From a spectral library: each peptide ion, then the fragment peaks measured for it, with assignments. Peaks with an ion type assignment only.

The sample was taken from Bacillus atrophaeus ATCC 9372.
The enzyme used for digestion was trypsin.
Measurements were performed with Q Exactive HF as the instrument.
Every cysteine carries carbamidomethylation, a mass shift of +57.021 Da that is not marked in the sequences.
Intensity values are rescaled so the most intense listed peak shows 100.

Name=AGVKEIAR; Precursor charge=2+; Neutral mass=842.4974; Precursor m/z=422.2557
#Peak m/z,Relative intensity,ion
72.081,100,imm V
84.081,29,imm K-NH3
86.097,22,imm L/I
129.066,16,b2
175.119,24,y1
300.179,22,y5-NH3++
308.692,57,y5++
359.239,32,y3
386.737,38,y7++
488.283,94,y4
616.371,44,y5
END
Match confidence: 99%

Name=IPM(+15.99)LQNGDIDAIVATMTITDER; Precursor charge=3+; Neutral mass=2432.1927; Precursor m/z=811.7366
#Peak m/z,Relative intensity,ion
175.118,23,y1
229.117,17,int. DI
304.161,69,y2
520.236,31,y4
599.314,16,b5
633.322,29,y5
734.368,71,y6
766.399,17,y14-NH3++
865.404,34,y7
885.415,43,b8
966.453,66,y8
1019.477,19,y9-H2O
1037.486,78,y9
1113.514,34,b10
1118.536,22,y10-H2O
1136.552,46,y10
1184.562,100,b11
1297.656,28,b12
END
Match confidence: 98%

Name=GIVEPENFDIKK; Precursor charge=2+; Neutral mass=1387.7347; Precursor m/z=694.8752
#Peak m/z,Relative intensity,ion
129.102,15,y1-H2O
130.086,4,y1-NH3
143.118,37,a2
147.113,9,y1
171.112,49,b2
201.123,15,int. VE-CO
227.101,4,int. EP
229.118,23,int. VE
252.169,3,b3-H2O
270.180,40,b3
275.205,6,y2
388.290,8,y3
399.222,5,b4
495.765,32,y8++
503.318,4,y4
551.280,17,y9-H2O++
603.238,17,int. PENFD
650.387,3,y5
716.328,8,int. PENFDI
764.422,8,y6
893.470,4,y7
990.523,100,y8
1101.552,11,y9-H2O
1119.568,16,y9
1218.635,9,y10
END
Match confidence: 99%

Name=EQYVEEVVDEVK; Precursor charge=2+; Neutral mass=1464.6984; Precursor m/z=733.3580
#Peak m/z,Relative intensity,ion
102.055,22,a1
129.102,69,y1-H2O
136.075,100,imm Y
147.112,32,y1
201.124,15,int. VE-CO
229.119,22,int. VE
230.113,13,a2
240.097,70,b2-H2O
241.081,21,b2-NH3
245.076,13,int. DE
258.108,55,b2
357.212,14,y3-H2O
403.161,67,b3-H2O
421.171,17,b3
490.249,42,y4
502.223,17,b4-H2O
589.317,48,y5
688.383,27,y6
817.427,50,y7
928.458,18,y8-H2O
946.468,98,y8
1045.530,49,y9
1208.598,43,y10
END
Match confidence: 99%

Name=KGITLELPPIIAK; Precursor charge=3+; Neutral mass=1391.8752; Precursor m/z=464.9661
#Peak m/z,Relative intensity,ion
102.055,23,imm E
129.102,19,y1-H2O
130.086,15,y1-NH3
147.112,14,y1
183.149,13,int. LP-CO
211.143,22,int. LP
271.188,10,y5++
319.714,50,y6++
324.226,12,int. PII
331.233,12,y3
382.244,17,b4-H2O
400.253,16,b4
421.278,19,int. LPPI
492.318,15,int. PPIIA
513.336,20,b5
541.371,56,y5
624.372,14,b6-H2O
638.423,100,y6
642.381,70,b6
755.465,20,b7
END
Match confidence: 99%

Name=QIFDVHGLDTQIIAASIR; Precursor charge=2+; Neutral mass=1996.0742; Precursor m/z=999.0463
#Peak m/z,Relative intensity,ion
175.119,9,y1
214.155,11,a2
242.150,8,b2
263.103,7,int. FD
375.235,8,y3
446.272,6,y4
486.233,14,b4-H2O
487.219,15,b4-NH3
504.244,12,b4
517.308,13,y5
585.303,7,b5-H2O
603.312,6,b5
630.390,11,y6
697.890,34,y13++
722.360,4,b6-H2O
723.345,11,b6-NH3
740.372,10,b6
743.483,6,y7
747.427,12,y14++
780.367,6,b7-NH3
871.535,5,y8
878.471,14,y16++
893.454,4,b8-NH3
972.583,25,y9
990.040,38,prec-H2O++
990.534,100,prec-NH3++
1008.482,5,b9-NH3
1087.610,24,y10
1200.695,14,y11
1257.714,75,y12
1394.773,52,y13
1493.843,9,y14
1608.866,7,y15
1755.942,6,y16
END
Match confidence: 99%